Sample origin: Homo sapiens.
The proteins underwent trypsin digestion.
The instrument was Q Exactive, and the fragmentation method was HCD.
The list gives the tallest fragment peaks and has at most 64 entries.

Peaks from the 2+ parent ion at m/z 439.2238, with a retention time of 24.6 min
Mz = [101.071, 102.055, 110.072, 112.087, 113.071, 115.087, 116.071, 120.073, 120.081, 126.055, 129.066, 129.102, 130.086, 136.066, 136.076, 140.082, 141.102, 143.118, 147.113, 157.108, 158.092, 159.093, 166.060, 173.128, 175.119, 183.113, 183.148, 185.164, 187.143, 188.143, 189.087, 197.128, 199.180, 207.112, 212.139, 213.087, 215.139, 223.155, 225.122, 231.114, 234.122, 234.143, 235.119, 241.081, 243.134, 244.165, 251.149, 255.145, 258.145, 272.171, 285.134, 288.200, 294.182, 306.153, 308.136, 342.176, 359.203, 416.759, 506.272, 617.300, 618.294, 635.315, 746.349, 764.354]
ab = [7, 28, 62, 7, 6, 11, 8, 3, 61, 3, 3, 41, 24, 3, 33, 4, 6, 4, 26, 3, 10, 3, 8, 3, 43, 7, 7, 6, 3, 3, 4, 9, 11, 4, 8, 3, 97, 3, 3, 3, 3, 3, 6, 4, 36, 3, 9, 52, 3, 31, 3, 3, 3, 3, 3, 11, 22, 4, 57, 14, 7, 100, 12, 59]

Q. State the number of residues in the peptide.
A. 7 residues in total.

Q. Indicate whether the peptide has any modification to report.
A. None.

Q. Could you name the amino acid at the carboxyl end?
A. R, that is, arginine.

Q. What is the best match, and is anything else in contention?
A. LEEFSPR
Confidence: confident

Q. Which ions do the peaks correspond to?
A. 175.119: y1 | 272.171: y2 | 359.203: y3 | 506.272: y4 | 635.315: y5 | 764.354: y6 | 243.134: b2 | 157.108: y1-H2O | 158.092: y1-NH3 | 255.145: y2-NH3 | 342.176: y3-NH3 | 617.300: y5-H2O | 746.349: y6-H2O | 225.122: b2-H2O | 215.139: a2 | 102.055: imm E | 112.087: imm R-NH3 | 120.081: imm F